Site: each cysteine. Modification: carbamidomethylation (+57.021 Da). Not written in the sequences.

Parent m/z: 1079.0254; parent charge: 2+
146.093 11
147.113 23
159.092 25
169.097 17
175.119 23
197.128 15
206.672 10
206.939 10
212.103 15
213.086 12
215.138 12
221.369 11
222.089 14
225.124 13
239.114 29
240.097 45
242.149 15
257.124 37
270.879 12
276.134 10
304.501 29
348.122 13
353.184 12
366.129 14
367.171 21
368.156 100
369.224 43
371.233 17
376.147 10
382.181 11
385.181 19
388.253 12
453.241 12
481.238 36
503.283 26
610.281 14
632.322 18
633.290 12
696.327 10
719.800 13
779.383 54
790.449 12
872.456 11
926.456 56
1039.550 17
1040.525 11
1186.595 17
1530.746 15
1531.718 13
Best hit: QQQLESEQFLFFEDQLK
Probability: 99%
Modified residues: none
Elemental formula: C98H145N23O32
Calculated monoisotopic mass: 2156.0426 Da
Error: -2.9 ppm
Bonds covered: 11 of 16
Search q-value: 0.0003
From protein: AMSH-like protease (STAMBPL1, Q96FJ0)
Protein positions: 169-185
Protein's organism: Homo sapiens
Stretches of unproven order: L4-E5, S6-Q8, Q15-L16
Peak annotations:
368.156 b3-NH3
926.456 y7
779.383 y6
240.097 b2-NH3
257.124 b2
481.238 b4-NH3
239.114 b2-H2O
503.283 y4
147.113 y1
367.171 b3-H2O
385.181 b3
632.322 y5
1186.595 y9
1039.550 y8
371.233 y3-NH3
1530.746 y12
242.149 QL internal
610.281 b5-NH3
388.253 y3
696.327 b6-H2O
276.134 QF internal

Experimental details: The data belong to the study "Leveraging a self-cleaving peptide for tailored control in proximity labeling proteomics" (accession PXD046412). The analysed material came from Homo sapiens. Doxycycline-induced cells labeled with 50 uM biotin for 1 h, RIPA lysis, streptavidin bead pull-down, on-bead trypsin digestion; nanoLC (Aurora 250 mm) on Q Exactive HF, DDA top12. Peptides were generated by digestion with trypsin. The peptides were measured on Q Exactive HF. Fragment peaks have been charge-reduced to 1+ wherever their charge could be determined.